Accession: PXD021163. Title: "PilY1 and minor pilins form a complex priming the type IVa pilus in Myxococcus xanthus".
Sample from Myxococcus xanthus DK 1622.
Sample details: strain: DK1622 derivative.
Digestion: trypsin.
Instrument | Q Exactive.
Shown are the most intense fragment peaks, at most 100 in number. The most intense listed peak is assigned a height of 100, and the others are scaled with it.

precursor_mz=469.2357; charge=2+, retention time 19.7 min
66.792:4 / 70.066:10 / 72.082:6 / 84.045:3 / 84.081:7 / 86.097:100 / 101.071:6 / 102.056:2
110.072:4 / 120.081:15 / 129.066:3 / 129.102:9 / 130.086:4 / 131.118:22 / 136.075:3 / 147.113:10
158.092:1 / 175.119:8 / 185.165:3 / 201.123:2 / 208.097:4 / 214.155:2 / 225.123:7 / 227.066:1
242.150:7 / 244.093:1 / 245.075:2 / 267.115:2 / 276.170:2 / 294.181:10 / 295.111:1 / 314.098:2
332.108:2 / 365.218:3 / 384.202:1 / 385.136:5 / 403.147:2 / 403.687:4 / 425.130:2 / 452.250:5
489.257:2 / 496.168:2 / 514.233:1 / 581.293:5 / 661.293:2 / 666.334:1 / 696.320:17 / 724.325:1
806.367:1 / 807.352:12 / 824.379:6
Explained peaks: 84.05 is E-H2O immonium | 84.08 is K-NH3 immonium | 86.10 is L/I immonium | 101.07 is Q immonium | 102.06 is E immonium | 120.08 is F immonium | 129.10 is y1-H2O+ | 130.09 is y1-NH3+ | 147.11 is y1+ | 214.16 is a2+ | 225.12 is b2-NH3+ | 227.07 is internal DE-H2O | 242.15 is b2+ | 244.09 is internal QD | 245.08 is internal DE | 276.17 is y2-H2O+ | 294.18 is y2+ | 314.10 is internal DES-H2O | 332.11 is internal DES | 365.22 is y3+ | 403.15 is internal DESA | 403.69 is y7-H2O++ | 452.25 is y4+ | 581.29 is y5+ | 696.32 is y6+ | 806.37 is y7-H2O+ | 807.35 is y7-NH3+ | 824.38 is y7+
First choice: LQDESAFK (0.99)
Formula: C41H64N10O15 | Precursor error: +1.7 ppm | Explained intensity: 73% | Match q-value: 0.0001 | Protein match: ParBC domain-containing protein (padC, Q1D3H3) | Protein positions: 302-309 | Precursor neutral mass: 936.457 Da | Stretches of unproven order: none